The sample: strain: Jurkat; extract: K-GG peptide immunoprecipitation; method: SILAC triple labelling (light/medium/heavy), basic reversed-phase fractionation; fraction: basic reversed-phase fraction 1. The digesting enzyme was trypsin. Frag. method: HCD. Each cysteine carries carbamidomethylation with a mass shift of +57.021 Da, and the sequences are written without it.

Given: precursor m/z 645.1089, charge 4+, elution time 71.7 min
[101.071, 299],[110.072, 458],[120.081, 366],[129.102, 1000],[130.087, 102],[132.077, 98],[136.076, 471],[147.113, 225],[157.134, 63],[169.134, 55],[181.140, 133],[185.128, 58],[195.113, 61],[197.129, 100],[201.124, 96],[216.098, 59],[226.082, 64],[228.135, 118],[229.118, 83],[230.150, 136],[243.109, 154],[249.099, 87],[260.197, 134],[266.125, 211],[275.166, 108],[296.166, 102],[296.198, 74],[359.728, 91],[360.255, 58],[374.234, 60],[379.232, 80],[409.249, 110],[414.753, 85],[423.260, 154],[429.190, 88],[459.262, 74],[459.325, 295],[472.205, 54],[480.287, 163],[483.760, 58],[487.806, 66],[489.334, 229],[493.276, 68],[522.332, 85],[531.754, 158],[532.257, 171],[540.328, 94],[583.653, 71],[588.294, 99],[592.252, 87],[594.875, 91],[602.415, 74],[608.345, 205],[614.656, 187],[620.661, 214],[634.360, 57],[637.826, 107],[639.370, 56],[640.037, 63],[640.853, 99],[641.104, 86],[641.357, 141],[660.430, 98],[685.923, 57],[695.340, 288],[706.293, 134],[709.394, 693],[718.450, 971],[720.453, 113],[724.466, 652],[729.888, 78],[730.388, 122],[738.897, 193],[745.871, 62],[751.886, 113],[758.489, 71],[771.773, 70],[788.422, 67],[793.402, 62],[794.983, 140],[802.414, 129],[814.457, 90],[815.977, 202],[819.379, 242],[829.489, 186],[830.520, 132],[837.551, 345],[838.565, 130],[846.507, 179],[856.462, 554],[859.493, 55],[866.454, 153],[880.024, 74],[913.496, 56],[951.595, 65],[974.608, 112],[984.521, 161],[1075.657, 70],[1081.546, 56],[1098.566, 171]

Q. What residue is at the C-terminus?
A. Lysine, K.

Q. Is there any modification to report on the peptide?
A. No, none.

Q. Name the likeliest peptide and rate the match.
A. HQYYNLKDLVDITKQPVVYLK - firm

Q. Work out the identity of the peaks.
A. 129.102 [y1-H2O+] | 718.450 [y6+] | 136.076 [Y immonium] | 110.072 [H immonium] | 101.071 [Q immonium] | 695.340 [b11++] | 819.379 [b6+] | 147.113 [y1+] | 620.661 [b15+++] | 266.125 [b2+] | 815.977 [y14++] | 829.489 [y7-NH3+] | 846.507 [y7+] | 532.257 [b8++ iso1] | 531.754 [b8++] | 423.260 [y3+] | 866.454 [b14++] | 641.357 [prec-NH3++++ iso2] | 706.293 [b5+] | 260.197 [y2+] | 802.414 [b13++] | 751.886 [b12++] | 974.608 [y8+] | 637.826 [b10++] | 130.087 [y1-NH3+] | 640.853 [prec-NH3++++] | 588.294 [b9++] | 359.728 [y6++] | 594.875 [y10++] | 429.190 [b3+] | 249.099 [b2-NH3+] | 592.252 [b4+] | 641.104 [prec-NH3++++ iso1] | 522.332 [y4+] | 880.024 [y15++] | 459.262 [int. PVVY] | 296.198 [int. PVV] | 1075.657 [y9+] | 487.806 [y8++] | 793.402 [b13-H2O++]

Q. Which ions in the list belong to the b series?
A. b2, b3, b4, b5, b6, b8, b9, b10, b11, b12, b13, b14 and b15.

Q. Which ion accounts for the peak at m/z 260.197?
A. You are looking at y2+ at m/z 260.197, which corresponds to the last 2 residues (LK), charge 1+.

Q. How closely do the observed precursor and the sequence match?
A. m/z (calc) = 645.1073; error = +2.4 ppm.